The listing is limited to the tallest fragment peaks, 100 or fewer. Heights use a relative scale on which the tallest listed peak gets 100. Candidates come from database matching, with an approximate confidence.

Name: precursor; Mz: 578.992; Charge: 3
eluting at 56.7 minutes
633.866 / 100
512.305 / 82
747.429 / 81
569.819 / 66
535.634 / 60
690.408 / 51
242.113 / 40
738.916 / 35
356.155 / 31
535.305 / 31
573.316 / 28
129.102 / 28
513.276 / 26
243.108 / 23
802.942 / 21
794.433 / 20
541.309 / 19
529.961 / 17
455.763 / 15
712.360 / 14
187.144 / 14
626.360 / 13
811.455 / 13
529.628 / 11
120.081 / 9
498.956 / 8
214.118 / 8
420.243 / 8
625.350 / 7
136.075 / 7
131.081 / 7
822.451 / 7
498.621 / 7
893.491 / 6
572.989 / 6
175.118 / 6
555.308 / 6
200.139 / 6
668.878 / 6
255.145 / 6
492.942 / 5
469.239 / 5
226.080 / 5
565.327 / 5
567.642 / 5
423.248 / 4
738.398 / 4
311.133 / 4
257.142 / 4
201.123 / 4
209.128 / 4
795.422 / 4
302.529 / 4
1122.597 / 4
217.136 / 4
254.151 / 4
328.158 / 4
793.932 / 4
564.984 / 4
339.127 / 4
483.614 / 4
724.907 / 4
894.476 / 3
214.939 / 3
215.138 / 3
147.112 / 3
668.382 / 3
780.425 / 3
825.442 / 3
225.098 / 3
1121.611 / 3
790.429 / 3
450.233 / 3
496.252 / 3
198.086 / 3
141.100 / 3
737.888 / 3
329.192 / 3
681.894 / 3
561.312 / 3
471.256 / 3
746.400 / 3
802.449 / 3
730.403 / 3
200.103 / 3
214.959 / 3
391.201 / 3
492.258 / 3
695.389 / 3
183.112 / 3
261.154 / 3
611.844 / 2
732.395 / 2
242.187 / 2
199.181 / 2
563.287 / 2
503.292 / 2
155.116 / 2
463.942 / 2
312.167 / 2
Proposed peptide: [Acetyl]-AQNLKDLAGRLPSGPR 99%
PTMs: acetylation on the N-terminus
Monoisotopic mass: 1733.9537 Da
Cleavages seen: 13 of 15
Protein's organism: Rattus norvegicus
Order not shown by the fragments: G9-R10, P12-S13
Peak identities: 175.118 -> y1 | 200.103 -> y4-NH3++ | 214.118 -> a2 | 242.113 -> b2 | 242.187 -> int LK | 243.108 -> int QN | 255.145 -> y2-NH3 | 257.142 -> y5++ | 312.167 -> y3-NH3 | 328.158 -> a3 | 329.192 -> y3 | 339.127 -> b3-NH3 | 356.155 -> b3 | 420.243 -> y8++ | 455.763 -> y9++ | 469.239 -> b4 | 471.256 -> int NLKD | 496.252 -> y5-NH3 | 498.621 -> y14+++ | 498.956 -> y14+++ 13C | 512.305 -> y10++ | 513.276 -> y5 | 541.309 -> y15+++ | 555.308 -> b10++ | 569.819 -> y11++ | 572.989 -> precursor-H2O+++ | 573.316 -> precursor-NH3+++ | 611.844 -> b11++ | 625.350 -> y12-NH3++ | 626.360 -> y6 | 633.866 -> y12++ | 681.894 -> y13-NH3++ | 690.408 -> y13++ | 712.360 -> b6 | 732.395 -> b14++ | 738.916 -> y14-NH3++ | 747.429 -> y14++ | 802.449 -> y15-H2O++ | 802.942 -> y15-NH3++ | 811.455 -> y15++ | 822.451 -> y8-NH3 | 825.442 -> b7 | 893.491 -> y9-NH3 | 1121.611 -> y11-NH3

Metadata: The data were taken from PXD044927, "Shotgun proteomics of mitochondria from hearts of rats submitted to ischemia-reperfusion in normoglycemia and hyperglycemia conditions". Species of origin: Rattus norvegicus. The peptides result from digestion with trypsin. Instrument: Q Exactive HF.